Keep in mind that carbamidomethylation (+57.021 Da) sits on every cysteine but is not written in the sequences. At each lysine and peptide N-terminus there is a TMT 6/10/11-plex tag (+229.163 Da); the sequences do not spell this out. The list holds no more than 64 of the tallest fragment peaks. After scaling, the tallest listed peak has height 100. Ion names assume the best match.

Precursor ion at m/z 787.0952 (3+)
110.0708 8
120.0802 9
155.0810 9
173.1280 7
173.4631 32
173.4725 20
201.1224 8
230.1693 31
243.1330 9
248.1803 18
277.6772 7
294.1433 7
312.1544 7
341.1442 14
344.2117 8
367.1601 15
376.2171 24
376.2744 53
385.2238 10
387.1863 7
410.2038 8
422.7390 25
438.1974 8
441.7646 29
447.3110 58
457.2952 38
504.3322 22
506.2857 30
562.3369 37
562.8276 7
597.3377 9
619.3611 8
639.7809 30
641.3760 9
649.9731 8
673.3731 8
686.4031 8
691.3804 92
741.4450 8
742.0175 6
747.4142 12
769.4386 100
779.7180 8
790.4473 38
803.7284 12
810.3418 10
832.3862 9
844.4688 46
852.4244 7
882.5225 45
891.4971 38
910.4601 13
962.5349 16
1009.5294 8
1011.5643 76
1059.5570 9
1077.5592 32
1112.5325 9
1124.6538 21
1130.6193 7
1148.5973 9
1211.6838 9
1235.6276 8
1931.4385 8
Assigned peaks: 376.2744 (y1), 447.3110 (y2), 562.3369 (y3), 691.3804 (y4), 790.4473 (y5), 891.4971 (y6), 962.5349 (y7), 1077.5592 (y8), 1148.5973 (y9), 1235.6276 (y10), 344.2117 (b1), 457.2952 (b2), 641.3760 (b4), 769.4386 (b5), 882.5225 (b6), 1011.5643 (b7), 1124.6538 (b8), 1211.6838 (b9), 673.3731 (y4-H2O), 1059.5570 (y8-H2O), 741.4450 (a5), 173.1280 (int(LS-CO)), 201.1224 (int(LS)), 243.1330 (int(IE)), 387.1863 (int(LSAD)), 230.1693 (tag ion)
Potential peptides:
* NLPSQIELSADATVEDAK - confident, 99%
Mass error: -2.0 ppm | Matched intensity: 59% | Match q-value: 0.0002 | Neutral mass: 2358.264 Da

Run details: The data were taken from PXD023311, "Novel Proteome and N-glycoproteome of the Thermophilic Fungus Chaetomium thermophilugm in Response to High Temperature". The sample was obtained from Thermochaetoides thermophila. The sample: strain: CGMCC 3.17990; material: mycelium; medium: CCM medium; time: 3 days growth; temperature: 30, 50 and 55 °C mixed in one TMT set; fraction: 9. The protease here was trypsin. MS/MS on Q Exactive Plus, fragmentation by HCD.